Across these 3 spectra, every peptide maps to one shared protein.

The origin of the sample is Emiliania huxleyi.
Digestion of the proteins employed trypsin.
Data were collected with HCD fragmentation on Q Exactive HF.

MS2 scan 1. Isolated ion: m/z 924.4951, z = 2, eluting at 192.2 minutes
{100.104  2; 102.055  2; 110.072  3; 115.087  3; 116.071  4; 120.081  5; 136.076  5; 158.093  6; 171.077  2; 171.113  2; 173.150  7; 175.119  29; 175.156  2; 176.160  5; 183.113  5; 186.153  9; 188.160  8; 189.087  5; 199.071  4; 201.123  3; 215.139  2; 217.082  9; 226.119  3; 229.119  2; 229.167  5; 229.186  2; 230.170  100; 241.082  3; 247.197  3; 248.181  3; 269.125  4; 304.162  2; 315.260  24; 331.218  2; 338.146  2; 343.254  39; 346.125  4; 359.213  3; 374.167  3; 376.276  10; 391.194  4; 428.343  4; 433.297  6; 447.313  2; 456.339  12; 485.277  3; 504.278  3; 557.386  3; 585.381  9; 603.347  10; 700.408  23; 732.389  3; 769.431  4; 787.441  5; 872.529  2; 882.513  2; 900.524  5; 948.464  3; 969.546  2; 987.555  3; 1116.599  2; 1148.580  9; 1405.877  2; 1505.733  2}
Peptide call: (tmt)-LLEDSLSEEVLSER, high, 99%
Ions assigned:
{100.104  2 <?>; 102.055  2 <immonium E>; 110.072  3 <?>; 115.087  3 <?>; 116.071  4 <?>; 120.081  5 <?>; 136.076  5 <?>; 158.093  6 <y1-NH3>; 171.077  2 <?>; 171.113  2 <?>; 173.150  7 <?>; 175.119  29 <y1>; 175.156  2 <?>; 176.160  5 <?>; 183.113  5 <int SL-H2O>; 186.153  9 <?>; 188.160  8 <?>; 189.087  5 <int SE-CO>; 199.071  4 <int SE-H2O>; 201.123  3 <int SL>; 215.139  2 <?>; 217.082  9 <int SE>; 226.119  3 <?>; 229.119  2 <int EV>; 229.167  5 <?>; 229.186  2 <?>; 230.170  100 <cleaved tag>; 241.082  3 <?>; 247.197  3 <?>; 248.181  3 <?>; 269.125  4 <?>; 304.162  2 <y2>; 315.260  24 <a1>; 331.218  2 <?>; 338.146  2 <?>; 343.254  39 <b1>; 346.125  4 <int SEE>; 359.213  3 <?>; 374.167  3 <y3-NH3>; 376.276  10 <?>; 391.194  4 <y3>; 428.343  4 <a2>; 433.297  6 <?>; 447.313  2 <?>; 456.339  12 <b2>; 485.277  3 <?>; 504.278  3 <y4>; 557.386  3 <a3>; 585.381  9 <b3>; 603.347  10 <y5>; 700.408  23 <b4>; 732.389  3 <y6>; 769.431  4 <b5-H2O>; 787.441  5 <b5>; 872.529  2 <a6>; 882.513  2 <b6-H2O>; 900.524  5 <b6>; 948.464  3 <y8>; 969.546  2 <b7-H2O>; 987.555  3 <b7>; 1116.599  2 <b8>; 1148.580  9 <y10>; 1405.877  2 <?>; 1505.733  2 <y13>}

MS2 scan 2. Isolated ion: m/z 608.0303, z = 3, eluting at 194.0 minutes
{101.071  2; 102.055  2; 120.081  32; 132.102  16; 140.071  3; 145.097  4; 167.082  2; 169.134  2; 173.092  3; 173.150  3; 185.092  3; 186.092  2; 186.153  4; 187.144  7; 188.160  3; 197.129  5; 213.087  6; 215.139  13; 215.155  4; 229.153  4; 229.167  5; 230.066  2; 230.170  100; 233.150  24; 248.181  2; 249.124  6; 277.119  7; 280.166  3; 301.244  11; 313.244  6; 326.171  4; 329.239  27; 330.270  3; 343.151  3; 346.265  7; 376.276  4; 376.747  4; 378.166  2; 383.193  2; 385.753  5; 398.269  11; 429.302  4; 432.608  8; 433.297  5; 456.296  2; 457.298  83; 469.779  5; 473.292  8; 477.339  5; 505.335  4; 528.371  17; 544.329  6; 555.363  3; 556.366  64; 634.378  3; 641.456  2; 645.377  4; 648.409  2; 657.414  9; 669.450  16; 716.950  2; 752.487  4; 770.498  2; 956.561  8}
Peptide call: (tmt)-VQVLTADK(tmt)FETL, high, 99%
Ions assigned:
{101.071  2 <immonium Q>; 102.055  2 <immonium E>; 120.081  32 <immonium F>; 132.102  16 <y1>; 140.071  3 <?>; 145.097  4 <int TA-CO>; 167.082  2 <?>; 169.134  2 <?>; 173.092  3 <int TA>; 173.150  3 <?>; 185.092  3 <?>; 186.092  2 <?>; 186.153  4 <?>; 187.144  7 <?>; 188.160  3 <?>; 197.129  5 <?>; 213.087  6 <?>; 215.139  13 <y2-H2O>; 215.155  4 <?>; 229.153  4 <?>; 229.167  5 <?>; 230.066  2 <?>; 230.170  100 <cleaved tag>; 233.150  24 <y2>; 248.181  2 <?>; 249.124  6 <int FE-CO>; 277.119  7 <int FE>; 280.166  3 <?>; 301.244  11 <a1>; 313.244  6 <?>; 326.171  4 <?>; 329.239  27 <b1>; 330.270  3 <?>; 343.151  3 <?>; 346.265  7 <?>; 376.276  4 <?>; 376.747  4 <?>; 378.166  2 <int FET>; 383.193  2 <?>; 385.753  5 <?>; 398.269  11 <?>; 429.302  4 <a2>; 432.608  8 <?>; 433.297  5 <?>; 456.296  2 <?>; 457.298  83 <b2>; 469.779  5 <?>; 473.292  8 <int DK(tmt)>; 477.339  5 <int K(tmt)F-CO>; 505.335  4 <int K(tmt)F>; 528.371  17 <a3>; 544.329  6 <int ADK(tmt)>; 555.363  3 <?>; 556.366  64 <b3>; 634.378  3 <int K(tmt)FE>; 641.456  2 <a4>; 645.377  4 <int TADK(tmt)>; 648.409  2 <b8-H2O++>; 657.414  9 <b8++>; 669.450  16 <b4>; 716.950  2 <?>; 752.487  4 <b5-H2O>; 770.498  2 <b5>; 956.561  8 <b7>}

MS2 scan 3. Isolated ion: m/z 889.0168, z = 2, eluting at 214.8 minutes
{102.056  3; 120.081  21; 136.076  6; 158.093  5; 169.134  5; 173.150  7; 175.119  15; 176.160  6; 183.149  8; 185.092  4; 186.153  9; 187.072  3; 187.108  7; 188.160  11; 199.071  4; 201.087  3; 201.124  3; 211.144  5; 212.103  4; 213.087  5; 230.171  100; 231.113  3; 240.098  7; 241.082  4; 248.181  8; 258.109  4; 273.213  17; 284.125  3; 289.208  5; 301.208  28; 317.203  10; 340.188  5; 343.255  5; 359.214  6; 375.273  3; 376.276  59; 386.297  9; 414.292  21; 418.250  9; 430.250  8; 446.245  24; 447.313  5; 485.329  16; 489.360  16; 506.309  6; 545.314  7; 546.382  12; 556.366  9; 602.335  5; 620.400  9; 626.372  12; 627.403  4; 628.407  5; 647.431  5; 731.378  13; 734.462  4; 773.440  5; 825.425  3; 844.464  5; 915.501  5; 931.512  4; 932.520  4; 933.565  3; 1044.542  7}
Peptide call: (tmt)-SEVGEIAEIMLK(tmt), high, 99%
Ions assigned:
{102.056  3 <immonium E>; 120.081  21 <?>; 136.076  6 <?>; 158.093  5 <?>; 169.134  5 <?>; 173.150  7 <?>; 175.119  15 <?>; 176.160  6 <?>; 183.149  8 <?>; 185.092  4 <?>; 186.153  9 <?>; 187.072  3 <?>; 187.108  7 <?>; 188.160  11 <?>; 199.071  4 <?>; 201.087  3 <?>; 201.124  3 <?>; 211.144  5 <?>; 212.103  4 <?>; 213.087  5 <?>; 230.171  100 <cleaved tag>; 231.113  3 <?>; 240.098  7 <?>; 241.082  4 <?>; 248.181  8 <?>; 258.109  4 <?>; 273.213  17 <?>; 284.125  3 <?>; 289.208  5 <a1>; 301.208  28 <?>; 317.203  10 <b1>; 340.188  5 <?>; 343.255  5 <?>; 359.214  6 <?>; 375.273  3 <?>; 376.276  59 <y1>; 386.297  9 <?>; 414.292  21 <?>; 418.250  9 <a2>; 430.250  8 <?>; 446.245  24 <b2>; 447.313  5 <?>; 485.329  16 <?>; 489.360  16 <y2>; 506.309  6 <?>; 545.314  7 <b3>; 546.382  12 <?>; 556.366  9 <?>; 602.335  5 <b4>; 620.400  9 <y3>; 626.372  12 <?>; 627.403  4 <?>; 628.407  5 <?>; 647.431  5 <?>; 731.378  13 <b5>; 734.462  4 <?>; 773.440  5 <?>; 825.425  3 <?>; 844.464  5 <b6>; 915.501  5 <b7>; 931.512  4 <?>; 932.520  4 <?>; 933.565  3 <y6>; 1044.542  7 <b8>}
Likely co-fragmented peptide: (tmt)-ALAAASESPIEALFR/2 at m/z 888.00, with y1 175.119, b2 414.292, b3 485.329, y4 506.309, b4 556.366, b5 627.403, y8 932.520

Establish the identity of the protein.
Clp protease ATP binding subunit (clpC, Q4G3D0).

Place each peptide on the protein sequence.
SEVGEIAEIMLK (721-732), LLEDSLSEEVLSER (776-789), VQVLTADKFETL (806-817).

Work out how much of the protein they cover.
38 of its 817 residues (5%).